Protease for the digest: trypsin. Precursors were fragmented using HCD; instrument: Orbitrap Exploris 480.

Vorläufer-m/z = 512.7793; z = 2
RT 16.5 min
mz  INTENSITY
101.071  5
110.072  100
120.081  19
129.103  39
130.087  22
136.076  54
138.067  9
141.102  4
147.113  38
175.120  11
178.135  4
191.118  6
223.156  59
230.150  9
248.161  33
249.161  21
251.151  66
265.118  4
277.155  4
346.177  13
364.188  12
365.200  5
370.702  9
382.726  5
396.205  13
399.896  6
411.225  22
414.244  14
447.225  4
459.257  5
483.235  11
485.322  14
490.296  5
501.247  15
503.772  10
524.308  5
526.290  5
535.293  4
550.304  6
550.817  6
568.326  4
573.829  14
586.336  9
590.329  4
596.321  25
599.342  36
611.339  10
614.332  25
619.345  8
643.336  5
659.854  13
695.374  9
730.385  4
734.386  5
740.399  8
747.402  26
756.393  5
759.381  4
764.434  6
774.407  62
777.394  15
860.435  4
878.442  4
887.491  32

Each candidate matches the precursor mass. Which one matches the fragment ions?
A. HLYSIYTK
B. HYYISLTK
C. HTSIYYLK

A, which is HLYSIYTK.

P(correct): 0.99
Peak identities:
| m/z | ion |
|---|---|
| 110.072 | immonium H |
| 129.103 | y_1-H2O |
| 130.087 | y_1-NH3 |
| 136.076 | immonium Y |
| 147.113 | y_1 |
| 223.156 | a_2 |
| 230.150 | y_2-H2O |
| 248.161 | y_2 |
| 249.161 | internal LY-CO |
| 251.151 | b_2 |
| 265.118 | internal YT |
| 277.155 | internal LY |
| 346.177 | internal LYS-H2O |
| 364.188 | internal LYS |
| 396.205 | b_3-H2O |
| 411.225 | y_3 |
| 483.235 | b_4-H2O |
| 501.247 | b_4 |
| 503.772 | parent-H2O++ |
| 524.308 | y_4 |
| 586.336 | a_5 |
| 596.321 | b_5-H2O |
| 611.339 | y_5 |
| 614.332 | b_5 |
| 756.393 | y_6-H2O |
| 759.381 | b_6-H2O |
| 774.407 | y_6 |
| 777.394 | b_6 |
| 860.435 | b_7-H2O |
| 878.442 | b_7 |
| 887.491 | y_7 |